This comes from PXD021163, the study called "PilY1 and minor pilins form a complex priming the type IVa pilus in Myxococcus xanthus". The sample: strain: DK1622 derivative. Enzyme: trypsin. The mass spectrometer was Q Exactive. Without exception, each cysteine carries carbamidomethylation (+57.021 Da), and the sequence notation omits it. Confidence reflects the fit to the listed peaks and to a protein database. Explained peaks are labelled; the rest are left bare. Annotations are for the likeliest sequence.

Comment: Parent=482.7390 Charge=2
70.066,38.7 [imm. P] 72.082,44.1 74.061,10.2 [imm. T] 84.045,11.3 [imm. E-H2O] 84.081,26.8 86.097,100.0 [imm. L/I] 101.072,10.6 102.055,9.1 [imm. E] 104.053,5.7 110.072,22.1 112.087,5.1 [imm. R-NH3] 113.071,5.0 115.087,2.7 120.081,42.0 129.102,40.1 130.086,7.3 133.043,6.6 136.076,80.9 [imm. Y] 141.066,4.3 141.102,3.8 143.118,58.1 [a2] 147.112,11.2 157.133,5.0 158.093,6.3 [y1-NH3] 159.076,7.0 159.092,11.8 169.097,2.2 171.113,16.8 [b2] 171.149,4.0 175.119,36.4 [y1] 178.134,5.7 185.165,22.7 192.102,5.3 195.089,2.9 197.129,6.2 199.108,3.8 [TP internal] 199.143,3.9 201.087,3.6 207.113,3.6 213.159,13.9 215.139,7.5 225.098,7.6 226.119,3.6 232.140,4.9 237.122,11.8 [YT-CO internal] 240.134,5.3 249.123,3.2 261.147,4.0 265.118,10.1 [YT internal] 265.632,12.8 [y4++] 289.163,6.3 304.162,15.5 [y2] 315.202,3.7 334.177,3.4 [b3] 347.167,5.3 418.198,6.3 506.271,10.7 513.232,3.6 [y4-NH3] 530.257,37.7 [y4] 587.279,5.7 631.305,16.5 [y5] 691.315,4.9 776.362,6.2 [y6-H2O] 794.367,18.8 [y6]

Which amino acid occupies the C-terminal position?
Arginine (R).

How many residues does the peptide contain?
A total of 8 residues.

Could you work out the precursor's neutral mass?
963.463 Da, calculated as (m/z − 1.00728) × 2.

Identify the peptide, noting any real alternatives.
GLYTPEER [99%]

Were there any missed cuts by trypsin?
None were missed.